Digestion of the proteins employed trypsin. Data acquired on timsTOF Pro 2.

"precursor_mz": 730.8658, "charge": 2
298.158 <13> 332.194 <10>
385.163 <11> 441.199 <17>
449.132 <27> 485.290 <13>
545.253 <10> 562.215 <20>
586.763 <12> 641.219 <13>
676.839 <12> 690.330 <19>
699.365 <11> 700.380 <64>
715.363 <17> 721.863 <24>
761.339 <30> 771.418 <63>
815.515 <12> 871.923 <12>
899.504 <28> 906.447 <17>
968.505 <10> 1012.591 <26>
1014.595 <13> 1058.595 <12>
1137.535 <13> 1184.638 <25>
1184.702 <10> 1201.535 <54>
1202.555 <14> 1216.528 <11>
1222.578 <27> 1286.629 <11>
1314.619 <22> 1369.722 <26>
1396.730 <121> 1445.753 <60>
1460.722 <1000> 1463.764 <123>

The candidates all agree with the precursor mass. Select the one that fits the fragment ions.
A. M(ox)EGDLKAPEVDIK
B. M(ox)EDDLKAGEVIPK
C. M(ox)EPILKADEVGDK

Answer: A (M(ox)EGDLKAPEVDIK).

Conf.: high, 99%
Assigned peaks:
ion	m/z
precursor	1460.722
y(6)	700.380
y(7)	771.418
b(11)	1201.535
b(7)	761.339
y(8)	899.504
b(4)	449.132
y(9)	1012.591
y(11)	1184.638
precursor-H2O++	721.863
b(12)	1314.619
b(5)	562.215
b(11)-CH4SO	1137.535